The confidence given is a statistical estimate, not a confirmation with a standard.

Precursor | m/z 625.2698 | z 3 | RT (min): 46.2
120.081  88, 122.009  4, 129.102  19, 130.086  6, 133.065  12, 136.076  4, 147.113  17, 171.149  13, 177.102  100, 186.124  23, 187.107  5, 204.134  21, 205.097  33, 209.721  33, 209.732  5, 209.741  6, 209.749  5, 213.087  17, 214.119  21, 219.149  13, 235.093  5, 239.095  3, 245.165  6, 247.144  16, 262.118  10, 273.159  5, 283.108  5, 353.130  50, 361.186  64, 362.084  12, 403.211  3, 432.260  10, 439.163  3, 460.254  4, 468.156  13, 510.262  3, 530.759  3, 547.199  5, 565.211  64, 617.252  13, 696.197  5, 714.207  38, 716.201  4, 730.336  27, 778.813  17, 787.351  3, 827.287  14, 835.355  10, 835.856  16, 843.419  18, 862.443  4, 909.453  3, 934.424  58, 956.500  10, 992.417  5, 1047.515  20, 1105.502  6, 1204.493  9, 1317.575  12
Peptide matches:
1. GFLTERDDILC(+45.99)PDC(+45.99)GK [very high]
Formula: C77H124N20O26S4 | Precursor mass error: -0.1 ppm | Matched intensity: 64% | Bonds covered: 10 of 15 | Protein match: Four and a half LIM domains protein 2 (FHL2, Q14192) | Location: 262-277 | Protein's organism: Homo sapiens
Peak identities:
120.081  88 immonium F, 122.009  4 ?, 129.102  19 y1-H2O, 130.086  6 y1-NH3, 133.065  12 ?, 136.076  4 ?, 147.113  17 y1, 171.149  13 ?, 177.102  100 a2, 186.124  23 y2-H2O, 187.107  5 y2-NH3, 204.134  21 y2, 205.097  33 b2, 209.721  33 ?, 209.732  5 ?, 209.741  6 ?, 209.749  5 ?, 213.087  17 internal PD, 214.119  21 ?, 219.149  13 ?, 235.093  5 ?, 239.095  3 ?, 245.165  6 ?, 247.144  16 ?, 262.118  10 ?, 273.159  5 ?, 283.108  5 y5^2, 353.130  50 y3, 361.186  64 ?, 362.084  12 internal C(+45.99)PD, 403.211  3 ?, 432.260  10 ?, 439.163  3 ?, 460.254  4 ?, 468.156  13 y4, 510.262  3 ?, 530.759  3 ?, 547.199  5 y5-H2O, 565.211  64 y5, 617.252  13 ?, 696.197  5 y6-H2O, 714.207  38 y6, 716.201  4 ?, 730.336  27 ?, 778.813  17 y13^2, 787.351  3 ?, 827.287  14 y7, 835.355  10 y14^2, 835.856  16 y14^2 iso1, 843.419  18 ?, 862.443  4 ?, 909.453  3 ?, 934.424  58 b8, 956.500  10 ?, 992.417  5 ?, 1047.515  20 b9, 1105.502  6 ?, 1204.493  9 ?, 1317.575  12 ?

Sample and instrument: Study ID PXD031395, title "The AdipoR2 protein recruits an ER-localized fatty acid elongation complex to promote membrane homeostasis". The study covers Caenorhabditis elegans and Homo sapiens. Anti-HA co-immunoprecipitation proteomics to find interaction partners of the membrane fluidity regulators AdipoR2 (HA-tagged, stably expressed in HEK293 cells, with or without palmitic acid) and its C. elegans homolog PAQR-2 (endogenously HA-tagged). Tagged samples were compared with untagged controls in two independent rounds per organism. Conditions of this sample: strain: HEK293; material: cells; genotype: HA::AdipoR2 stable expression; extract: anti-HA immunoprecipitate; method: Q Exactive HF, HCD. Digestion protease: trypsin. How were the ions fragmented? By HCD.